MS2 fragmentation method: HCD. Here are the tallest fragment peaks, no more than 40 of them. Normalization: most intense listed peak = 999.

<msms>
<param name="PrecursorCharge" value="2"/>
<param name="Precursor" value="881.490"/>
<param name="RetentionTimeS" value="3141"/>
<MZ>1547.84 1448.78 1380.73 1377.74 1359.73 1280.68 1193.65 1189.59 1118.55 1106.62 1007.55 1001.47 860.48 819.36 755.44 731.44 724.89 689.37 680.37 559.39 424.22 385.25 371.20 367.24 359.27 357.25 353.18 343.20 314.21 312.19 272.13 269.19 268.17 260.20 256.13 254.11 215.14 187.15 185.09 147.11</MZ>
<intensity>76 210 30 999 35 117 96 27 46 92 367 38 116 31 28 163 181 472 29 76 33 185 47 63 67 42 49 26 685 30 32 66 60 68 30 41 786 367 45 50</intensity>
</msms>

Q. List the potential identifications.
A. TLVAPSSVFEGDSIVLK 99%

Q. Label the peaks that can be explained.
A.
mz,ion
147.11,y1
185.09,internal PS
187.15,a2
215.14,b2
254.11,internal PSS-H2O
256.13,internal APS
260.20,y2
268.17,internal VAP
272.13,internal PSS
314.21,b3
357.25,a4
359.27,y3
367.24,b4-H2O
371.20,internal PSSV
385.25,b4
559.39,y5
680.37,y13-H2O 2+
689.37,y13 2+
724.89,y14 2+
731.44,y7
755.44,b8
860.48,y8
1007.55,y9
1106.62,y10
1193.65,y11
1280.68,y12
1359.73,y13-H2O
1377.74,y13
1448.78,y14
1547.84,y15

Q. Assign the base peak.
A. The peak at m/z 1377.74 is y13: the last 13 residues (PSSVFEGDSIVLK), charge 1+.